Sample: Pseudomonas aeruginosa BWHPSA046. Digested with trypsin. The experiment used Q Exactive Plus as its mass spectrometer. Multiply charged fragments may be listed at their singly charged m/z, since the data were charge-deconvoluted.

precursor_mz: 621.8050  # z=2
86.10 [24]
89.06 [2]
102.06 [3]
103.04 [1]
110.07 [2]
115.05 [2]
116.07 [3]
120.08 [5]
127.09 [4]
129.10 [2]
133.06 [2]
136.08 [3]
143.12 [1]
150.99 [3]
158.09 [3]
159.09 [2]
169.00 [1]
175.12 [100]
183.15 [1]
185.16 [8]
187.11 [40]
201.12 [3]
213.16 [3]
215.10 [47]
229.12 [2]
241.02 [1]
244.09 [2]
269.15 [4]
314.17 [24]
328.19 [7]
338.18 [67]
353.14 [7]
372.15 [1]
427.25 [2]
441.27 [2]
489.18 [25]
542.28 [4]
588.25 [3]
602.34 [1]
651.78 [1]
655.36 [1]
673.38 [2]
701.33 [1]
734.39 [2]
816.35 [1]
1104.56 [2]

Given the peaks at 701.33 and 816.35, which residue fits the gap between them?
Gap 115.02: aspartate (D), residue mass 115.03.

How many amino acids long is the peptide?
Its length is 10 residues.

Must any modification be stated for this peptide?
Yes (trioxidation on C8).

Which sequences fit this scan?
DVVIDLVC(+47.98)YR
Confidence in the match: probable

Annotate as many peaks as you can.
175.12 y_1, 338.18 y_2, 489.18 y_3, 588.25 y_4, 701.33 y_5, 816.35 y_6, 215.10 b_2, 314.17 b_3, 427.25 b_4, 542.28 b_5, 655.36 b_6, 158.09 y_1-NH3, 187.11 a_2, 185.16 int VI-CO, 201.12 int ID-CO, 213.16 int VI, 229.12 int ID, 328.19 int VID, 441.27 int VIDL, 86.10 imm L/I, 136.08 imm Y

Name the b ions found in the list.
b2, b3, b4, b5 and b6.

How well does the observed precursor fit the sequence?
Calculation gives m/z 621.8054, hence an error of -0.6 ppm.

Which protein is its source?
2-oxoglutarate dehydrogenase E1 component (sucA, A0A0C7CYR7), residues 453 to 462 (not unique: other genes encoding it, 3).

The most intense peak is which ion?
m/z 175.12, ion y_1, the last residue (R), charge 1+.